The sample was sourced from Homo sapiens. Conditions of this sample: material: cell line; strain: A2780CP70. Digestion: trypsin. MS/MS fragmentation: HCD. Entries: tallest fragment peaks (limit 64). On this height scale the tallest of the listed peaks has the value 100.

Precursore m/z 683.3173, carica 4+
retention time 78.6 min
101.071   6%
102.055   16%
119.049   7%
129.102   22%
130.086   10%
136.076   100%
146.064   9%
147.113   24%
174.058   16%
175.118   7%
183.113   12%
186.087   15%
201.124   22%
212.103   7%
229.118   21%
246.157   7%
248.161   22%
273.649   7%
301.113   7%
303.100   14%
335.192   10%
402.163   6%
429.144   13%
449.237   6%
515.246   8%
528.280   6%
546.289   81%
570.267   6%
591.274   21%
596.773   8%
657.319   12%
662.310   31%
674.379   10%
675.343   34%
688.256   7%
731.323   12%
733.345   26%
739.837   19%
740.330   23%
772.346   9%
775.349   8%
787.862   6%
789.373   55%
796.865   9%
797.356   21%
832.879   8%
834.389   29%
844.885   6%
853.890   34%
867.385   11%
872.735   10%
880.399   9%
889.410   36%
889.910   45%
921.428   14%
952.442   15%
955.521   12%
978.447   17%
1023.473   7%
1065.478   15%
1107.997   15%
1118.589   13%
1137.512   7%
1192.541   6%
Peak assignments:
- 147.113: y1
- 248.161: y2
- 335.192: y3
- 449.237: y4
- 546.289: y5
- 273.649: y5^2
- 789.373: y7
- 952.442: y8
- 1023.473: y9
- 1137.512: y10
- 1107.997: y19^2
- 834.389: y22^3
- 872.735: y23^3
- 229.118: b2
- 515.246: b5
- 740.330: b13^2
- 796.865: b14^2
- 853.890: b15^2
- 889.410: b16^2
- 129.102: y1-H2O
- 130.086: y1-NH3
- 528.280: y5-H2O
- 657.319: y6-H2O
- 772.346: y7-NH3
- 731.323: b13-H2O^2
- 787.862: b14-H2O^2
- 844.885: b15-H2O^2
- 880.399: b16-H2O^2
- 201.124: a2
- 186.087: int. GQ
- 212.103: int. PN
- 301.113: int. DGQ
- 402.163: int. DGQT
- 101.071: imm(Q)
- 102.055: imm(E)
- 136.076: imm(Y)
- 889.910: b16^2 isotope
Call: LDGQTPHDERQDSINAYNEPNSTK picked at isotope +1, 90%
Modified residues: none
Molecular formula: C112H173N35O45
Monoisotopic mass: 2728.2325 Da
Bond coverage: 13 of 23
Protein match: SWI/SNF-related matrix-associated actin-dependent regulator of chromatin subfamily A member 5 (SMARCA5, O60264)
Species: Homo sapiens
Measured neutral mass: 2729.240 Da (M+1 peak)
Residues the ladder does not order: G3-T5, P6-S13, N18-E19